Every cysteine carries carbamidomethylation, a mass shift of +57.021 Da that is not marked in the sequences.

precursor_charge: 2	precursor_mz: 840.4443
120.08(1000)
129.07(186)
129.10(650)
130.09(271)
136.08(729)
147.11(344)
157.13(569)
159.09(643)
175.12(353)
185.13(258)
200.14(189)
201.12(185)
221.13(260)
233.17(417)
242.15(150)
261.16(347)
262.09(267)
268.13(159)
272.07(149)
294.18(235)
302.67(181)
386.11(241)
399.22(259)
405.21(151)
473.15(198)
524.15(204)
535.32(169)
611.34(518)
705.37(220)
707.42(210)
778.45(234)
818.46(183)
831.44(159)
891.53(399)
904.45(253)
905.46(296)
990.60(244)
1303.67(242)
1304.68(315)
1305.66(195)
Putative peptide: QCNSSLVLATALQFK
Confidence: 0.99
Competing matches: none
Calculated mass: 1678.8712 Da | Cleavages seen: 7 of 14 | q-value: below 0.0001 | Order not shown by the fragments: Q1-L6, T10-A11, L12-Q13
Fragment ions: 120.08 [Imm-F]; 129.10 [y1-H2O]; 130.09 [y1-NH3]; 147.11 [y1]; 272.07 [b2-NH3]; 294.18 [y2]; 386.11 [b3-NH3]; 405.21 [y3-NH3]; 473.15 [b4-NH3]; 535.32 [y4]; 707.42 [y6]; 778.45 [y7]; 831.44 [precursor-H2O²⁺]; 891.53 [y8]; 990.60 [y9]

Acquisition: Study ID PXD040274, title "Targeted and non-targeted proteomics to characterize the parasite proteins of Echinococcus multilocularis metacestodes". Organism: Echinococcus multilocularis. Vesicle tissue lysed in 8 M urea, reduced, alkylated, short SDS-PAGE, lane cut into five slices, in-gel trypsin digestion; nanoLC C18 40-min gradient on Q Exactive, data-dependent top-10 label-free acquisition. Conditions of this sample: material: metacestode vesicle tissue; method: nanoLC C18, Q Exactive, data-dependent label-free. Digestion of the proteins employed trypsin. Fragmentation by HCD.